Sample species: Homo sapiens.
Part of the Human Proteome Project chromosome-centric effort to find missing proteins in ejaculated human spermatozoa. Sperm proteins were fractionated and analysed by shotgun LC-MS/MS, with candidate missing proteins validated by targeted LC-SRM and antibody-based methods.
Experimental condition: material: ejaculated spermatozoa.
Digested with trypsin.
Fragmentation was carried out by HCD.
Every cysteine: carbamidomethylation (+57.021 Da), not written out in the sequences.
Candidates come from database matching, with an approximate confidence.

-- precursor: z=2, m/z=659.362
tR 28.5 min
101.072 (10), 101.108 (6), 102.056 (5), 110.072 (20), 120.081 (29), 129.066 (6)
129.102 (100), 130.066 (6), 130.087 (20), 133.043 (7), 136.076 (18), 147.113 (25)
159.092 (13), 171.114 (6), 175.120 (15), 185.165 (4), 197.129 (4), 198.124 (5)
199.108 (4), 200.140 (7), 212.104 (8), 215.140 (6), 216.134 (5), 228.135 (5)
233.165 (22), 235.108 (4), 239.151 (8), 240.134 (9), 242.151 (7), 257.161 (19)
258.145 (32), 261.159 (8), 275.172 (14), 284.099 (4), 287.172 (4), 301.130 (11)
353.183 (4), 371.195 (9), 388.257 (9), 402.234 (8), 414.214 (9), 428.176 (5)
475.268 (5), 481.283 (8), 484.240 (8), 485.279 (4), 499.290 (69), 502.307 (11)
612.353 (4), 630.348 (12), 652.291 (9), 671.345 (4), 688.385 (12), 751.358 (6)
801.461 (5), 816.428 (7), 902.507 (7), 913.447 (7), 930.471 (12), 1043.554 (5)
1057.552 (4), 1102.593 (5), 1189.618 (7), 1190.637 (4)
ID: KSAETLWNIQK [99%]
Elemental formula: C59H96N16O18
Calculated monoisotopic mass: 1316.7089 Da
Bond coverage: 10 of 10
Source protein: L-lactate dehydrogenase C chain (LDHC, P07864)
Location: 318-328
Fragment assignments:
* 101.07 = Imm-Q
* 101.11 = a1
* 102.06 = Imm-E
* 129.10 = y1-H2O
* 130.09 = y1-NH3
* 147.11 = y1
* 159.09 = Imm-W
* 198.12 = b2-H2O
* 199.11 = b2-NH3
* 216.13 = b2
* 257.16 = y2-H2O
* 258.15 = y2-NH3
* 275.17 = y2
* 287.17 = b3
* 388.26 = y3
* 414.21 = int LWN
* 630.35 = b6
* 688.39 = y5
* 801.46 = y6
* 816.43 = b7
* 902.51 = y7
* 913.45 = b8-NH3
* 930.47 = b8
* 1043.55 = b9
* 1102.59 = y9
* 1189.62 = y10